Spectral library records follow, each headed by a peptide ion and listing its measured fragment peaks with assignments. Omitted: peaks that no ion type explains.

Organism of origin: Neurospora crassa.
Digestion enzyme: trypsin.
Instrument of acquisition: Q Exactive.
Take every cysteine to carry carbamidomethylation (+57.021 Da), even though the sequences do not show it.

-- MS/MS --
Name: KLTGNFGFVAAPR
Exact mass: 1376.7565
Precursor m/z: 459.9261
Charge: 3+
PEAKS
120.081|100 [imm. F] 158.093|8 [y1-NH3] 175.120|27 [y1] 240.135|7 [internal AAP] 255.146|28 [y2-NH3]
272.172|11 [y2] 343.206|12 [y3] 414.247|59 [y4] 497.273|11 [b5-NH3] 513.316|22 [y5]
514.306|10 [b5] 660.380|6 [y6] 701.366|4 [b7-NH3] 718.394|11 [b7] 865.459|7 [b8]
Match confidence: firm

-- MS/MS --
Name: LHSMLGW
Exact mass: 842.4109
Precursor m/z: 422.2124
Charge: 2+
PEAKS
110.072|61 [imm. H] 159.092|100 [imm. W] 187.087|18 [y1-H2O] 205.098|74 [y1] 223.156|13 [a2]
225.099|20 [internal HS] 244.109|15 [y2-H2O] 251.151|77 [b2] 262.119|45 [y2] 338.183|55 [b3]
356.139|7 [internal HSM] 441.228|8 [a4] 451.213|20 [b4-H2O] 469.223|18 [b4] 621.317|8 [b6-H2O]
Match confidence: firm

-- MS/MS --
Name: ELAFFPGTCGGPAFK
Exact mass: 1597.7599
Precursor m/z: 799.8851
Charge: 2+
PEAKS
120.081|100 [imm. F] 129.103|24 [y1-H2O] 147.113|10 [y1] 191.119|15 [internal AF-CO] 215.140|44 [a2]
219.113|16 [internal AF] 225.124|11 [b2-H2O] 243.135|42 [b2] 294.182|8 [y2] 296.161|19 [b3-H2O]
314.172|37 [b3] 462.276|12 [y4] 496.238|16 [y10++] 519.299|8 [y5] 576.315|15 [y6]
736.349|11 [y7] 894.418|16 [y9] 991.470|75 [y10] 1138.539|10 [y11]
Match confidence: firm

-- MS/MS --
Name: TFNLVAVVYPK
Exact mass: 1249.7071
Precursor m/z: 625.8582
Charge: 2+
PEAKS
120.081|61 [imm. F] 129.103|50 [y1-H2O] 130.087|13 [y1-NH3] 136.076|33 [imm. Y] 143.118|9 [internal VA-CO]
147.113|23 [y1] 171.113|11 [internal VA] 200.140|20 [internal NL-CO] 221.129|100 [a2] 226.155|11 [y2-H2O]
228.135|12 [internal NL] 244.166|53 [y2] 249.124|26 [b2] 262.120|12 [internal FN] 270.181|22 [internal VAV]
327.204|10 [internal NLV] 363.167|16 [b3] 398.242|9 [internal NLVA] 407.230|23 [y3] 676.404|16 [y6]
775.474|11 [y7]
Match confidence: firm

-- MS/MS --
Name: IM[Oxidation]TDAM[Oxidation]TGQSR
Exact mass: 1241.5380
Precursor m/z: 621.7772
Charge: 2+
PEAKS
104.054|7 [imm. M] 158.093|7 [y1-NH3] 175.120|52 [y1] 197.129|20 [b2-CH4SO] 261.127|38 [b2]
262.151|7 [y2] 447.231|34 [y4] 548.282|42 [y5] 631.313|21 [y6-CH4SO] 695.312|16 [y6]
702.355|52 [y7-CH4SO] 766.352|18 [y7] 817.376|27 [y8-CH4SO] 881.377|19 [y8] 918.428|100 [y9-CH4SO]
982.429|37 [y9] 1065.460|8 [y10-CH4SO]
Match confidence: firm